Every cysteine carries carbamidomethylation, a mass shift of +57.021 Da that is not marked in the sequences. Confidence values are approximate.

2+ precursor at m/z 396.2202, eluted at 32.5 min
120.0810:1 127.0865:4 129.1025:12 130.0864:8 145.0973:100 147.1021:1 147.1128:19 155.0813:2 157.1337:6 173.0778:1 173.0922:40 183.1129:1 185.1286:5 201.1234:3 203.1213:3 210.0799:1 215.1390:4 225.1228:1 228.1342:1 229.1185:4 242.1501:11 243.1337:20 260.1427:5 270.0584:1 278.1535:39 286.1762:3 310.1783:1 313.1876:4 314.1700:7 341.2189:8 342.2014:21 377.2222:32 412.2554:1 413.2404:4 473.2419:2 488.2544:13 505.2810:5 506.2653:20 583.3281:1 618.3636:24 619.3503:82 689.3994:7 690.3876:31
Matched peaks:
ion	m/z
y1 +K	147.1128
y2 +M	278.1535
y3 +V	377.2222
y4 +Q[+0.9840]	506.2653
y5 +L	619.3503
y5++	310.1783
y6 +A	690.3876
b2 +TA	173.0922
b3 +L	286.1762
y1-H2O	129.1025
y1-NH3	130.0864
y2-H2O	260.1427
y4-H2O	488.2544
b2-H2O	155.0813
a2	145.0973
internal AL-CO	157.1337
internal AL	185.1286
internal Q[+0.9840]V-CO	201.1234
internal LQ[+0.9840]-CO	215.1390
internal Q[+0.9840]V	229.1185
internal LQ[+0.9840]	243.1337
internal ALQ[+0.9840]	314.1700
internal LQ[+0.9840]V	342.2014
internal ALQ[+0.9840]V	413.2404
internal LQ[+0.9840]VM	473.2419
Assignment: TALQ[+0.9840]VMK
Match probability: 0.99
Modified residues: deamidation on Q4 | Molecular formula: C34H62N8O11S | Matched intensity: 86% | Source protein: Cyclin-dependent kinase 4 inhibitor C (CDKN2C, P42773) | Order taken from the database: none

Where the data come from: The specimen is from Homo sapiens. The peptides come from proteins digested with trypsin. Fragmented by HCD.